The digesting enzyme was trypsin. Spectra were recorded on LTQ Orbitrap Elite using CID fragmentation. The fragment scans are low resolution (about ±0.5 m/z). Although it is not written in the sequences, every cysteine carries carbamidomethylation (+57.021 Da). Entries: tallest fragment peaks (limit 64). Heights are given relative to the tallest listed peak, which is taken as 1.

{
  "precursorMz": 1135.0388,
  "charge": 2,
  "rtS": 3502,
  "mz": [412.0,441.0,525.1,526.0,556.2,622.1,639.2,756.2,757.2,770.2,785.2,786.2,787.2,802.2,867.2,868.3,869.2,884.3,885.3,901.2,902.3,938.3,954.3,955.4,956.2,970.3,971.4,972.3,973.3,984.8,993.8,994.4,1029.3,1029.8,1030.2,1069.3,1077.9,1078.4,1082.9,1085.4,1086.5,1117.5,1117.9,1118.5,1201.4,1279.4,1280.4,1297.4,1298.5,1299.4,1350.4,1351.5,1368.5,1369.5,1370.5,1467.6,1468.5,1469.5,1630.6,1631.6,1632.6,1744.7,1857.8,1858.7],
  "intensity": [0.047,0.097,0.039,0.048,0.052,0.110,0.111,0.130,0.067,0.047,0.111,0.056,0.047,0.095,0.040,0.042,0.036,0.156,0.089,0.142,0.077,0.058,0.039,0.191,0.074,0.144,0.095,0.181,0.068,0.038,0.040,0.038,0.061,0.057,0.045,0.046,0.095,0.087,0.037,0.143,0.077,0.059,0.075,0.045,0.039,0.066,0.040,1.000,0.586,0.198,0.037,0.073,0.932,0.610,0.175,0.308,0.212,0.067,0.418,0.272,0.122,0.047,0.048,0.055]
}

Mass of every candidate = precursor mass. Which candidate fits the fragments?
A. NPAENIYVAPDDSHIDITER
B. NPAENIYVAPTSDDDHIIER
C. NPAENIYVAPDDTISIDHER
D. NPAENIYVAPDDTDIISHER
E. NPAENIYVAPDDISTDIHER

The peptide is NPAENIYVAPDDTISIDHER (C). How many b and y ions match? 18 for A, 15 for B, 22 for C, 20 for D and 20 for E.

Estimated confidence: firm
Fragment assignments:
y11 1297.4
y12 1368.5
y12 13C 1369.5
y11 13C 1298.5
y14 1630.6
y13 1467.6
y14 13C 1631.6
y13 13C 1468.5
b9-NH3 955.4
b9 972.3
b8-NH3 884.3
y8 970.3
y9 1085.4
b8 901.2
y6 756.2
b7-NH3 785.2
b6 639.2
b6-NH3 622.1
y3 441.0
y8 13C 971.4
y19 2+ 1077.9
b7 802.2
b8-NH3 13C 885.3
y9 13C 1086.5
b8 13C 902.3
b9-NH3 13C 956.2
y12-NH3 1351.5
b9 13C 973.3
y6 13C 757.2
y11-H2O 1279.4
y18 2+ 1029.3
b7-NH3 13C 786.2
y16 13C 1858.7
y4 556.2
b5 526.0
y16 1857.8
b4 412.0
b10 1069.3
y17 2+ 993.8
b9-H2O 954.3
y17-H2O 2+ 984.8
y12-H2O 1350.4